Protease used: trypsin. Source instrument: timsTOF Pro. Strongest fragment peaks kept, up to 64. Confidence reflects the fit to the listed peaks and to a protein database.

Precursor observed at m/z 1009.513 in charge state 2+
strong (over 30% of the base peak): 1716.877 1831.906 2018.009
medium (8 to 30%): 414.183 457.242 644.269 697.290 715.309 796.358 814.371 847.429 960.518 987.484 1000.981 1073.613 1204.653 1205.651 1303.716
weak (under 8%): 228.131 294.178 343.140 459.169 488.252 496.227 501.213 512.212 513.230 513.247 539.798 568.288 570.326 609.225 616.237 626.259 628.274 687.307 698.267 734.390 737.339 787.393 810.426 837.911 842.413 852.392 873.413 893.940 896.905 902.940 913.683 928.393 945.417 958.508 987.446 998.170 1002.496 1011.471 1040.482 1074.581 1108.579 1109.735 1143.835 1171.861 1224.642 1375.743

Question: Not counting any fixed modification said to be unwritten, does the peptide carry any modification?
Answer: Nope.

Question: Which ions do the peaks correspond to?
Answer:
mz,ion
294.178,y2
457.242,y3
570.326,y4
847.429,y6
960.518,y7
1073.613,y8
1204.653,y9
1303.716,y10
810.426,y13²⁺
1716.877,y14
1831.906,y15
513.230,b5
644.269,b6
715.309,b7
814.371,b8
945.417,b9
626.259,b6-H2O
697.290,b7-H2O
796.358,b8-H2O
928.393,b9-NH3
1040.482,b10-H2O
687.307,a7
1000.981,precursor-NH3²⁺
2018.009,precursor
414.183,PNMA internal
513.247,PNMAV internal

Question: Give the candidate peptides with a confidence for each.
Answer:
* SVDPNMAVMLLNYLYFK (99%)

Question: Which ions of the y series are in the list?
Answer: y2, y3, y4, y6, y7, y8, y9, y10, y13, y14 and y15.